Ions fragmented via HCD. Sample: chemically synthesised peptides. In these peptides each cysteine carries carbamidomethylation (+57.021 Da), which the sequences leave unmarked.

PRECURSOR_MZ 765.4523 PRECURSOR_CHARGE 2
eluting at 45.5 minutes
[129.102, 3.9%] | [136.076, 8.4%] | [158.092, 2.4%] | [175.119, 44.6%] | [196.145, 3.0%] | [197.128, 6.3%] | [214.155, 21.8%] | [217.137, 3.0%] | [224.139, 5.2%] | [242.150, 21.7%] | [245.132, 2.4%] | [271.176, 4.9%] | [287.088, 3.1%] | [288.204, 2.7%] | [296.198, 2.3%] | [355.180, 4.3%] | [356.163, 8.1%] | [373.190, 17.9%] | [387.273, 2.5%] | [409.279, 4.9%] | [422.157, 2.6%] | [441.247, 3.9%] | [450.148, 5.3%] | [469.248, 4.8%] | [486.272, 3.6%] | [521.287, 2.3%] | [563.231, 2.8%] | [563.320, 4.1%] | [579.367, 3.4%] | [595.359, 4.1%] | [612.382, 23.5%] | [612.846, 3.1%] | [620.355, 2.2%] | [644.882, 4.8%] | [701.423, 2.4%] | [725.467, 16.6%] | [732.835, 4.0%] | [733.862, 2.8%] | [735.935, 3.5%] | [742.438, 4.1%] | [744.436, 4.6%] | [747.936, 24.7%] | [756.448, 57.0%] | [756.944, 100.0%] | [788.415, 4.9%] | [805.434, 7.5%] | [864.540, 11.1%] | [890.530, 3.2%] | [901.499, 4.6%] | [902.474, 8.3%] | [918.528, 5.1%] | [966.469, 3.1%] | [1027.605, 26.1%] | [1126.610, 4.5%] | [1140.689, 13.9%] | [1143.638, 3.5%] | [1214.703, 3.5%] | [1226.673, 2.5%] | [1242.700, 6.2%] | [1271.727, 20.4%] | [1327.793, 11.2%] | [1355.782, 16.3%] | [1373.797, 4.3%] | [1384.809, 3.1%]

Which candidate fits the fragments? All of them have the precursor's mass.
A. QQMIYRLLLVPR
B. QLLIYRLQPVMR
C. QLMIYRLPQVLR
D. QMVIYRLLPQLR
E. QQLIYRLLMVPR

Choose C, QLMIYRLPQVLR. Matched ions (b and y): 3 for A, 5 for B, 16 for C, 5 for D and 3 for E.

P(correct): 0.99
Peak annotations: 756.944 precursor-NH3++ | 756.448 precursor-H2O++ | 175.119 y1 | 1027.605 y8-NH3 | 612.382 y5 | 214.155 a2 | 242.150 b2 | 1271.727 y10-NH3 | 373.190 b3 | 725.467 y6 | 1355.782 b11 | 1140.689 y9-NH3 | 1327.793 a11 | 864.540 y7-NH3 | 136.076 immonium Y | 356.163 b3-NH3 | 805.434 b6 | 1242.700 b10 | 224.139 b2-H2O | 918.528 b7 | 788.415 b6-NH3 | 271.176 y2-NH3 | 644.882 y10++ | 469.248 b4-NH3 | 901.499 b7-NH3 | 1126.610 b9-NH3 | 355.180 b3-H2O | 595.359 y5-NH3 | 563.320 b9-H2O++ | 486.272 b4 | 1214.703 a10 | 1143.638 b9 | 579.367 y9++ | 890.530 a7 | 1384.809 y11-NH3 | 612.846 b10-H2O++ | 217.137 int. LM-CO | 288.204 y2 | 387.273 y3 | 158.092 y1-NH3 | 701.423 y11++ | 245.132 int. LM